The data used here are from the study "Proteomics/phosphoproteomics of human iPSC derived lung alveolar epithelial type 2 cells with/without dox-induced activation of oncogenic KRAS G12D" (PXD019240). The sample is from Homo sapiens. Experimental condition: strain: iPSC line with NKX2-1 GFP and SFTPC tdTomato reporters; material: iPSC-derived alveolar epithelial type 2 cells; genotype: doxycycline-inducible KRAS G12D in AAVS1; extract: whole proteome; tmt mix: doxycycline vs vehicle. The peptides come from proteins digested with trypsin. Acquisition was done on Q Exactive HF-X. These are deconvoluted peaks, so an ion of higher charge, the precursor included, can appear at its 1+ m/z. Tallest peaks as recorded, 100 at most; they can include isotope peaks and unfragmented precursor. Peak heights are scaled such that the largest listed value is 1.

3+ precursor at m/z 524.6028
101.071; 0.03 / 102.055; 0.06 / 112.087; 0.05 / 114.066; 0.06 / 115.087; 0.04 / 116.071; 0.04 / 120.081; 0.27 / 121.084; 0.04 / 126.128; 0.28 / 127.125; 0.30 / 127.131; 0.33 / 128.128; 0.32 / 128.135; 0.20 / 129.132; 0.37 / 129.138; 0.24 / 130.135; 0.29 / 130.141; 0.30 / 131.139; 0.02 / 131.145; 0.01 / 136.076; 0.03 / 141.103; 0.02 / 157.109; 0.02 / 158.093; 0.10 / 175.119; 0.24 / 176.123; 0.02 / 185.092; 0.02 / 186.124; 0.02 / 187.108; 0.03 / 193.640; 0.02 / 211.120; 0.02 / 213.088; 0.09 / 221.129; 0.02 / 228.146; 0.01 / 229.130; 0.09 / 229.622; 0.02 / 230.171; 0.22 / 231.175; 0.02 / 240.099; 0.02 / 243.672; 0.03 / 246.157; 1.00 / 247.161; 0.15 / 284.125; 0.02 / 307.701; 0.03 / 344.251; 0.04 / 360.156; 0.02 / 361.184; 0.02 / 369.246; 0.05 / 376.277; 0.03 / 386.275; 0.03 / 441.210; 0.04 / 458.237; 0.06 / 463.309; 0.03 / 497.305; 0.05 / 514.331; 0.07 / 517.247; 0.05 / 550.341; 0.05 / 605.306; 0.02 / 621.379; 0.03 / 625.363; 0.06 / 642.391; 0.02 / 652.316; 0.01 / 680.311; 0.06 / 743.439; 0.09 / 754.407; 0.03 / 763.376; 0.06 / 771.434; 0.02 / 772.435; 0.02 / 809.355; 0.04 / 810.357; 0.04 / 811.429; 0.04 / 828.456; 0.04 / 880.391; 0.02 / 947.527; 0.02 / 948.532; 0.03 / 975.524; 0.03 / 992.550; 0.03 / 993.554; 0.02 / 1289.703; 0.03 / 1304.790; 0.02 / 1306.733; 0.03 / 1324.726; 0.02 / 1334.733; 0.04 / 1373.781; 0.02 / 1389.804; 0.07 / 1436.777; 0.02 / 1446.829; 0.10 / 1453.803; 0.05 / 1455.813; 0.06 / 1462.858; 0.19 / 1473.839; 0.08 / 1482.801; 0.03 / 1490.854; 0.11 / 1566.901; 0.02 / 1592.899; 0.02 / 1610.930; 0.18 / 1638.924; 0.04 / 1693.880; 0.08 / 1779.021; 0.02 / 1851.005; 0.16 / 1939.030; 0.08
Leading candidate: (+229.16)-DDGYEAAASSK(+229.16) [0.90]
PTMs: a TMT 6/10/11-plex tag on the N-terminus and a TMT 6/10/11-plex tag on K11
Elemental formula: C61[13C]8H108N14[15N]2O25
Monoisotopic mass: 1570.7881 Da
Backbone bonds with an ion: 8 of 10
Taxon: Homo sapiens
Precursor neutral mass: 1570.787 Da
Peak assignments:
  102.055 imm E
  126.128 reporter ion
  127.125 reporter ion
  127.131 reporter ion
  128.128 reporter ion
  128.135 reporter ion
  129.132 reporter ion
  129.138 reporter ion
  130.135 reporter ion
  130.141 reporter ion
  131.139 reporter ion
  131.145 reporter ion
  136.076 imm Y
  230.171 intact tag
  231.175 intact tag isotope
  376.277 y1
  463.309 y2
  517.247 b3
  550.341 y3
  605.306 y10-H2O++
  621.379 y4
  652.316 a4
  680.311 b4
  809.355 b5
  880.391 b6